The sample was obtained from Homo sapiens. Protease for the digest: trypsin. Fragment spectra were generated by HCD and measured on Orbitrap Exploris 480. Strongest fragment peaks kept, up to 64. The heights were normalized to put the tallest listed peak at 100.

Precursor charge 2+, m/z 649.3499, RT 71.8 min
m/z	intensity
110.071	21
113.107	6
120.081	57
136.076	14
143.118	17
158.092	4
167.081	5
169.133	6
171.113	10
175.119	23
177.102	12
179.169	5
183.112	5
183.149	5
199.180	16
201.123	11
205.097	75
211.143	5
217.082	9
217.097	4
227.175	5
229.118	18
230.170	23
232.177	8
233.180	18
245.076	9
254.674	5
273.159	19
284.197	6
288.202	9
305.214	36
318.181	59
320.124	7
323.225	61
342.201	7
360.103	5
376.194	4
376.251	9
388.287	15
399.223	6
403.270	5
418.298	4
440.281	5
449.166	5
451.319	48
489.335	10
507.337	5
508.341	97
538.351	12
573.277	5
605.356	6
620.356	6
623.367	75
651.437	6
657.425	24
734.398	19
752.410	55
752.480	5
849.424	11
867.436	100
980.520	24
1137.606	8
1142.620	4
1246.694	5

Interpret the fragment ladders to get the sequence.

The precursor's neutral mass is 1296.685 Da, given m/z 649.3499 and charge 2+.

y series, read from the C-terminus, starting from water plus a proton (19.018):
y1 451.319: +432.301 = K(+304.21)
y2 508.341: +57.022 = G
y3 623.367: +115.026 = D
y4 752.410: +129.043 = E
y5 867.436: +115.026 = D
y6 980.520: +113.084 = L/I
Mass difference, last y ion to MH+: 317.17 = a gap of unknown composition

b series, read from the N-terminus, beginning at a proton (1.007):
b2 205.097: +204.090 = a gap that may be F + G (this step gives no order)
b3 318.181: +113.084 = L/I

So far the sequence reads <204.090>LLDEDGK[+304.2071], with masses in place of the unread parts. Mass does not tell L from I, so L stands for either.

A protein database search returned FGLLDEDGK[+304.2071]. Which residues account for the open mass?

204.090: FG, 204.090 by calculation
Calculated mass 1296.689 Da; observed 1296.685 Da.

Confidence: 0.99
What each peak is: 451.319 y1+; 508.341 y2+; 623.367 y3+; 752.410 y4+; 867.436 y5+; 980.520 y6+; 205.097 b2+; 318.181 b3+; 605.356 y3-H2O+; 734.398 y4-H2O+; 849.424 y5-H2O+; 177.102 a2+; 143.118 internal-GL-CO; 171.113 internal-GL; 199.180 internal-LL-CO; 201.123 internal-LD-CO; 217.082 internal-DE-CO; 227.175 internal-LL; 229.118 internal-LD; 245.076 internal-DE; 284.197 internal-GLL; 342.201 internal-LLD; 360.103 internal-DED; 399.223 internal-GLLD; 120.081 immonium F; 305.214 tag ion